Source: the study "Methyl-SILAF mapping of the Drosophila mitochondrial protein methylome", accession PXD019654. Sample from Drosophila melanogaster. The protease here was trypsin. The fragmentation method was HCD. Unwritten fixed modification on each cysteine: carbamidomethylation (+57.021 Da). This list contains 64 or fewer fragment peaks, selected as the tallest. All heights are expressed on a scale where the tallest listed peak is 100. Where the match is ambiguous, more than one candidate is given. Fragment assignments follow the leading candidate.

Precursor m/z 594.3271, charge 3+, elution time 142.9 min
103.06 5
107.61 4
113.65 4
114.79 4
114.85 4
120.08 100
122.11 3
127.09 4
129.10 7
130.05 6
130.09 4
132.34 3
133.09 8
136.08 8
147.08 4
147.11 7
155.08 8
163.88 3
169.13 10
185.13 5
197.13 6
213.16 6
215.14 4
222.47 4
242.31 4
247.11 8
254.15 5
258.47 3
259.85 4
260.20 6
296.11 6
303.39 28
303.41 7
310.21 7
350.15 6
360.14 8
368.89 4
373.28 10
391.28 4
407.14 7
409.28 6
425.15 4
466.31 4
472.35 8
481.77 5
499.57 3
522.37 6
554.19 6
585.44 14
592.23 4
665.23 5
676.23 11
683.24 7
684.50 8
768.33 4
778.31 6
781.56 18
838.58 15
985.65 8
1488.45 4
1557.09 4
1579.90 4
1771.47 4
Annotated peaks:
| m/z | ion |
|---|---|
| 120.08 | imm(F) |
| 127.09 | int. GP-CO |
| 129.10 | y1-H2O |
| 130.09 | y1-NH3 |
| 136.08 | imm(Y) |
| 147.11 | y1 |
| 155.08 | int. GP |
| 169.13 | int. PV-CO |
| 197.13 | int. PV |
| 213.16 | int. VL |
| 254.15 | int. GPV |
| 260.20 | y2 |
| 296.11 | a2 |
| 310.21 | int. PVL |
| 360.14 | int. TEE |
| 373.28 | y3 |
| 391.28 | y7^2+ |
| 407.14 | b3-H2O |
| 409.28 | int. PVLV |
| 425.15 | b3 |
| 472.35 | y4 |
| 522.37 | int. PVLVI |
| 554.19 | b4 |
| 585.44 | y5 |
| 665.23 | b5-H2O |
| 683.24 | b5 |
| 684.50 | y6 |
| 778.31 | b6-H2O |
| 781.56 | y7 |
| 838.58 | y8 |
| 985.65 | y9 |
Assignment: CYTEEIFGPVLVILK
P(correct): 0.99
Alternatives: nothing close
Mods: only the fixed ones; Theoretical neutral mass: 1779.9481 Da; Error: +6.4 ppm; Intensity explained: 65%; Cleavages seen: 12 of 14; Observed mass: 1779.959 Da